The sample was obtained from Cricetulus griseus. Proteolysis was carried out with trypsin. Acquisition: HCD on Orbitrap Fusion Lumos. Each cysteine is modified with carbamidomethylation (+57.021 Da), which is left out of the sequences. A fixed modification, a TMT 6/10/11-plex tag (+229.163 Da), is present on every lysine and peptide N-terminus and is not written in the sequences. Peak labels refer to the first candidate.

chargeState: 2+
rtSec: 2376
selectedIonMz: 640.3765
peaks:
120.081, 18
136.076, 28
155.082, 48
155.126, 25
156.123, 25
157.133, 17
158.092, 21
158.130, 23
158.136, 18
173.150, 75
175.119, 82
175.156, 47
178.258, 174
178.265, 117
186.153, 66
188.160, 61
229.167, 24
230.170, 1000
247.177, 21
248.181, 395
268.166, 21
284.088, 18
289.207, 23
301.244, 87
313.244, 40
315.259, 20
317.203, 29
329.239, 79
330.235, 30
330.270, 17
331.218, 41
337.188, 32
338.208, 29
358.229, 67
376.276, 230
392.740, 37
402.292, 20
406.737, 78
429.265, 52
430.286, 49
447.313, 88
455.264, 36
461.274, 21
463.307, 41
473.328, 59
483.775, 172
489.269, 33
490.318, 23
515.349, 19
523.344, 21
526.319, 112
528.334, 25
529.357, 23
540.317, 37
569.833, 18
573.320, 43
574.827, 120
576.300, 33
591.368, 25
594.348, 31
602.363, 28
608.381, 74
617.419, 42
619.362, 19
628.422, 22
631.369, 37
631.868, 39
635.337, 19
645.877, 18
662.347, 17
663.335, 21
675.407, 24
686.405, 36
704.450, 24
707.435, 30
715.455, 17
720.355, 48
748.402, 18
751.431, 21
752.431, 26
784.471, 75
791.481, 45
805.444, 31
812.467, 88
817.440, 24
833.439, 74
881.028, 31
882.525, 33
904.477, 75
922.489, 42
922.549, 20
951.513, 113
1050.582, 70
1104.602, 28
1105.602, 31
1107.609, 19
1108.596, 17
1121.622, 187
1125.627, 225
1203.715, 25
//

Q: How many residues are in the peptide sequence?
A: It has 8 residues.

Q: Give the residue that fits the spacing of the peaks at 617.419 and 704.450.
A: Subtraction gives 87.031, which matches the residue mass of serine (S) (87.032).

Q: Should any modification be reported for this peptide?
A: No, none to report.

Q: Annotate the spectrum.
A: y1 376.28; y2 447.31; y4 617.42; y5 704.45; y6 791.48; y7 951.51; b1 329.24; b2 489.27; b3 576.30; b4 663.34; b5 720.36; b6 833.44; b7 904.48; y2-NH3 430.29; a1 301.24; a2 461.27; a4 635.34; a6 805.44; parent-H2O 2+ 631.37; parent-NH3 2+ 631.87; tag ion 230.17

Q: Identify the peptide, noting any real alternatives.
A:
- VCSSGLAK	0.99

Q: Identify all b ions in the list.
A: b1, b2, b3, b4, b5, b6 and b7.

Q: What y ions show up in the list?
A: y1, y2, y4, y5, y6 and y7.

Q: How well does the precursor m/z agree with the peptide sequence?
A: Taking 640.3759 as the calculated m/z, the error equals +1.0 ppm.